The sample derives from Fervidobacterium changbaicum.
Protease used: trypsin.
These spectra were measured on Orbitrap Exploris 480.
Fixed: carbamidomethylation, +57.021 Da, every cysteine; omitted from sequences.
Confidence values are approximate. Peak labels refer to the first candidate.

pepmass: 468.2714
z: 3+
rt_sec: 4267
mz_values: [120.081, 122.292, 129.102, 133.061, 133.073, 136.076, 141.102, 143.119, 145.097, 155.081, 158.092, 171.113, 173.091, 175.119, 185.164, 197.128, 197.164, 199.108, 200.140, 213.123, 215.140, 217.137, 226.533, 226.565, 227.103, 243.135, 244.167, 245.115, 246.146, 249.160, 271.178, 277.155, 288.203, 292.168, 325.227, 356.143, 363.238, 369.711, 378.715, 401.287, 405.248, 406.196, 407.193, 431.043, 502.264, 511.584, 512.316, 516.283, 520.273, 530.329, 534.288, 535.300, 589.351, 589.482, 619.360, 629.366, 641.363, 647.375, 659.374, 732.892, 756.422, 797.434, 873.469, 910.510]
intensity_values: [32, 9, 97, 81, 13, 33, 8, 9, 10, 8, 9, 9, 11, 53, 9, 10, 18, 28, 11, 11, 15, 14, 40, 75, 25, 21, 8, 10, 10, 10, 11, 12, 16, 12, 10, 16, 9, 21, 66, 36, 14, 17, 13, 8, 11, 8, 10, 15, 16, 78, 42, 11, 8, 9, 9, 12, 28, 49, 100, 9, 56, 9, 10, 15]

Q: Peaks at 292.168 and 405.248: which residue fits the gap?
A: The observed gap, 113.080, agrees with the residue mass of leucine or isoleucine (L/I), 113.084.

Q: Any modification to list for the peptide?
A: Nope.

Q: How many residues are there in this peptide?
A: Residues: 11.

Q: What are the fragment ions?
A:
| m/z | ion |
|---|---|
| 136.076 | immonium Y |
| 158.092 | y1-NH3 |
| 175.119 | y1 |
| 199.108 | PE-CO internal |
| 215.140 | LE-CO internal |
| 227.103 | PE internal |
| 243.135 | LE internal |
| 249.160 | YL-CO internal |
| 271.178 | y2-NH3 |
| 277.155 | YL internal |
| 288.203 | y2 |
| 292.168 | b2 |
| 356.143 | PEE internal |
| 369.711 | y6-H2O++ |
| 378.715 | y6++ |
| 401.287 | y3 |
| 405.248 | b3 |
| 406.196 | YLE internal |
| 512.316 | y4-H2O |
| 516.283 | b4-H2O |
| 530.329 | y4 |
| 534.288 | b4 |
| 629.366 | b5-H2O |
| 641.363 | y5-H2O |
| 647.375 | b5 |
| 659.374 | y5 |
| 756.422 | y6 |
| 873.469 | b7 |

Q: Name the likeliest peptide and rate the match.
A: KYLELPEELIR (very strong, 99%)

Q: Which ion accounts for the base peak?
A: m/z 659.374 is due to y5, that is, the last 5 residues (EELIR), charge 1+.